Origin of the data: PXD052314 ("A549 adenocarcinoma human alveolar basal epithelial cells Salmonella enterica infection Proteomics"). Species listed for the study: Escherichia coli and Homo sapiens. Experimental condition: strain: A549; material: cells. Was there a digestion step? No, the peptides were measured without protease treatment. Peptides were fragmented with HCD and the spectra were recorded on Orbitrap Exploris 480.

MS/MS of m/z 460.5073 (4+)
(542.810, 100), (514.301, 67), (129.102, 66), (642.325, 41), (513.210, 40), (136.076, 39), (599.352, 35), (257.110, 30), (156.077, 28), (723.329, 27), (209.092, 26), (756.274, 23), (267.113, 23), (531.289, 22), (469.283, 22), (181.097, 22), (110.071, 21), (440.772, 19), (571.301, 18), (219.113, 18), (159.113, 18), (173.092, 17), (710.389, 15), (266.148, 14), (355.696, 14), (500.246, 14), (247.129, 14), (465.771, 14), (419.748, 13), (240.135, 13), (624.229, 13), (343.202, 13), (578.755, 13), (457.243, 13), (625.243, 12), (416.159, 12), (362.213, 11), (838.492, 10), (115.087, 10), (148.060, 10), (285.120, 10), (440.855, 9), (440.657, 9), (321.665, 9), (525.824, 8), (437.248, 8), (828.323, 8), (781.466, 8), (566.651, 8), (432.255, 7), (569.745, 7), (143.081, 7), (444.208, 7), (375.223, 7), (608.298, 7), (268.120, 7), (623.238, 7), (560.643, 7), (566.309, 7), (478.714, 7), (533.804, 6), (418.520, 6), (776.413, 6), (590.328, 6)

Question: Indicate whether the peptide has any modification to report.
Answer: Nope.

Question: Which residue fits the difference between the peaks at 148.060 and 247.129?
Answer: Taking the difference yields 99.069, in agreement with valine (V), residue mass 99.068.

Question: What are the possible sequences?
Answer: AAKGEGQLGPAERAKKVE (confidence 0.99)

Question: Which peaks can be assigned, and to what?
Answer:
a2: 115.087
b2: 143.081
y1: 148.060
y2: 247.129
b7^2+: 321.665
y9^3+: 343.202
y10^3+: 362.213
y3: 375.223
b5: 457.243
y8^2+: 465.771
y9^2+: 514.301
y10-18^2+: 533.804
y10^2+: 542.810
y16^3+: 566.309
y11^2+: 599.352
b7: 642.325
y15-17^2+: 776.413

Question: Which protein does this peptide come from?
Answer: Elongation factor 2 (EEF2, P13639, Homo sapiens), residues 237 to 254.

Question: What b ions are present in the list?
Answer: b2, b5 and b7.

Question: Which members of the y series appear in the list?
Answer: y1, y2, y3, y8, y9, y10, y11 and y16.